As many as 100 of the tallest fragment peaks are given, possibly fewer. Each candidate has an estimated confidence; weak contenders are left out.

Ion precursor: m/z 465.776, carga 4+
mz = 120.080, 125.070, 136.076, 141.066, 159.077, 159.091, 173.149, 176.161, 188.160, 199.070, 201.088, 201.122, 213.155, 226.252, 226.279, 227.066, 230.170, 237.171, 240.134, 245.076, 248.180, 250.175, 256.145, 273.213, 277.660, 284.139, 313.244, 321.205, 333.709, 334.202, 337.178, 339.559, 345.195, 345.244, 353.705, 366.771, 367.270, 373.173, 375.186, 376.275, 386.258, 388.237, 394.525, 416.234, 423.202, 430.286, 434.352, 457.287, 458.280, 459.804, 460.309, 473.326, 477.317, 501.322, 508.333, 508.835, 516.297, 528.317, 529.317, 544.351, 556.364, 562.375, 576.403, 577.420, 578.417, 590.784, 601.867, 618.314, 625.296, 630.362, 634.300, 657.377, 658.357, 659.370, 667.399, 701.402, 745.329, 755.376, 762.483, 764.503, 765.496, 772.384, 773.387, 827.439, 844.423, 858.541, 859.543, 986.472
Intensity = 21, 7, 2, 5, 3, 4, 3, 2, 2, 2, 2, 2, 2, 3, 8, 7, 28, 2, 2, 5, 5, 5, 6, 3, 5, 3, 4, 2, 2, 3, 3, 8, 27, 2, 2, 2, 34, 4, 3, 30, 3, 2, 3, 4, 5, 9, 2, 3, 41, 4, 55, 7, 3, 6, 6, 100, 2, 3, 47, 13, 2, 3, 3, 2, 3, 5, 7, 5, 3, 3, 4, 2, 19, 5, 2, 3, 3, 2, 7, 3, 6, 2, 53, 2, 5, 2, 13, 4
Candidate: [TMT6plex]-DLAEDAPWK[TMT6plex]K[TMT6plex]
Match confidence: high, 99%
Modifications: a TMT 6/10/11-plex tag on the N-terminus, a TMT 6/10/11-plex tag on K9 and a TMT 6/10/11-plex tag on K10
Elemental formula: C77[13C]12H141N16[15N]3O23
Monoisotopic mass: 1859.0761 Da
Intensity explained: 68%
Bond coverage: 9 of 9
Neutral mass: 1859.075 Da
Labelled peaks: {"508.835": "y4(2+)", "460.309": "y3(2+)", "773.387": "b5", "529.317": "b3", "458.280": "b2", "367.270": "y2(2+)", "376.275": "y1", "230.170": "whole tag", "345.195": "b1", "658.357": "b4", "544.351": "y5(2+)", "430.286": "a2", "339.559": "y4(3+)", "227.066": "internal ED-18", "601.867": "y6(2+)", "256.145": "internal PW-28", "501.322": "a3", "844.423": "b6", "245.076": "internal ED", "159.091": "W immonium", "630.362": "a4", "284.139": "internal PW", "755.376": "b5-18", "201.088": "internal AE", "657.377": "y7-18(2+)"}

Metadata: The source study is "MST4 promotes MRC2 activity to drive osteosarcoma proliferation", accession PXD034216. The analysed material came from Homo sapiens. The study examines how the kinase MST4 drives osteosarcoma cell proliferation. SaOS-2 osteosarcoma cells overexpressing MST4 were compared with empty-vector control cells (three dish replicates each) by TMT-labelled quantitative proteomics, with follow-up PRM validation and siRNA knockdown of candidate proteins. Cell pellets lysed in SDT buffer, FASP trypsin digestion, TMT 6-plex labelling, high-pH reverse-phase fractionation, nanoLC C18 separation, Orbitrap data-dependent top10 HCD acquisition in positive mode. Experimental condition: strain: SaOS-2; material: osteosarcoma cells; tmt mix: MST4 overexpression and empty vector control, three replicates each. The proteins were cleaved with trypsin. Fragmentation was carried out by HCD, with Orbitrap Fusion as the instrument.